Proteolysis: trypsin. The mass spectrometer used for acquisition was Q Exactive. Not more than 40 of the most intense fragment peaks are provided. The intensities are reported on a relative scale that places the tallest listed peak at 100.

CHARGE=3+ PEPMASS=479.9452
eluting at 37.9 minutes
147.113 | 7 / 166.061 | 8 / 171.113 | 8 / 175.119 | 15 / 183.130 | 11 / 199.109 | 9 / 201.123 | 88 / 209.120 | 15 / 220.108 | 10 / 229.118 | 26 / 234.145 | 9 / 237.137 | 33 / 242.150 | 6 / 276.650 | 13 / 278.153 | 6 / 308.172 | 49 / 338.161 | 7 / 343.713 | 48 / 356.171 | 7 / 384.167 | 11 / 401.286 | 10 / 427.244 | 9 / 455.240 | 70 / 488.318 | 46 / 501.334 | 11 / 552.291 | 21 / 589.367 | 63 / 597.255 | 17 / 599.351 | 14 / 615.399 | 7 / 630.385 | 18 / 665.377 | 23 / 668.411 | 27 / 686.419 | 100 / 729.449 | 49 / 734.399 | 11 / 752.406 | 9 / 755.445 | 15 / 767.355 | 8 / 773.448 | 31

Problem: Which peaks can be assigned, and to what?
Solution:
y1 +R	175.119
y3 +LL	401.286
y4 +S	488.318
y5 +T	589.367
y6 +P	686.419
y6²⁺	343.713
y7 +S	773.448
b2 +VH	237.137
b3 +A	308.172
b4 +F	455.240
b5 +P	552.291
b5²⁺	276.650
b6 +L	665.377
b7 +S	752.406
y6-H2O	668.411
y7-H2O	755.445
b7-H2O	734.399
a4	427.244
int(PT-CO)	171.113
int(PT)	199.109
int(LS)	201.123
int(HAF)	356.171

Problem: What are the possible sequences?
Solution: VHAFPLSPTSLLR
Conf.: confident, 99%

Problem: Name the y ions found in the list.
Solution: y1, y3, y4, y5, y6 and y7.

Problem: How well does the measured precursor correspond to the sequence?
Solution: Error -0.1 ppm vs. calculated m/z 479.9453.

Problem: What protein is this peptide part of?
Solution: Protein-tyrosine-phosphatase MKP1 (MKP1, Q9C5S1), residues 289 to 301 (shared; other genes: 4).